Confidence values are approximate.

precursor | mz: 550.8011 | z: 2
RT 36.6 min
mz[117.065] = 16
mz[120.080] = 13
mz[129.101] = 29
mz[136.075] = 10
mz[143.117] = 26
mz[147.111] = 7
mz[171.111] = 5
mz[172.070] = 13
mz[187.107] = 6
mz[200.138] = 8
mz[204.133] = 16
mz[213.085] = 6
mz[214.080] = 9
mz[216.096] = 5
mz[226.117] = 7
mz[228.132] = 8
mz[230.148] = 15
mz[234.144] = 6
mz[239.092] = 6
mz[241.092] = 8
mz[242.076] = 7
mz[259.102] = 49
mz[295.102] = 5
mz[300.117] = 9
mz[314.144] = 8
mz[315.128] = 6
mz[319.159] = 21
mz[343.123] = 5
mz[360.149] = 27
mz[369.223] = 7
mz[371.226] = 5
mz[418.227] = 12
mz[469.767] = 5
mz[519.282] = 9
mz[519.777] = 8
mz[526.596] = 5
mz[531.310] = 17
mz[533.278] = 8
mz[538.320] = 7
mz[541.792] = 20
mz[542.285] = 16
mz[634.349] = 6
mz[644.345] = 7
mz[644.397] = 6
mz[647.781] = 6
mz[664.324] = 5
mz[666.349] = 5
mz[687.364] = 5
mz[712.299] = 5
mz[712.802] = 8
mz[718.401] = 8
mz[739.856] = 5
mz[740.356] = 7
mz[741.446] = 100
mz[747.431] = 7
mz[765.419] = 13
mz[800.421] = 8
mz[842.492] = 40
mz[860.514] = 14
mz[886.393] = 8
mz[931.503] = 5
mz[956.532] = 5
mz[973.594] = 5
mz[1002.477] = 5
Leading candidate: (cam)-SNTPILVDGK
Est. probability: 70%
Identified fragments: 117.07 is a1 | 129.10 is y1-H2O | 147.11 is y1 | 187.11 is y2-NH3 | 204.13 is y2 | 216.10 is internal NT | 241.09 is b2-H2O | 242.08 is b2-NH3 | 259.10 is b2 | 319.16 is y3 | 343.12 is b3-NH3 | 360.15 is b3 | 371.23 is y7(2+) | 418.23 is y4 | 469.77 is y9-H2O(2+) | 531.31 is y5 | 538.32 is internal PILVD | 541.79 is precursor-H2O(2+) | 542.29 is precursor-NH3(2+) | 644.40 is y6 | 741.45 is y7 | 842.49 is y8 | 956.53 is y9

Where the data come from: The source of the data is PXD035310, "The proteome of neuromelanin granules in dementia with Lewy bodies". Biological source: Homo sapiens. Digestion protease: trypsin. For these measurements the instrument was Orbitrap Fusion Lumos and fragmentation was done by HCD.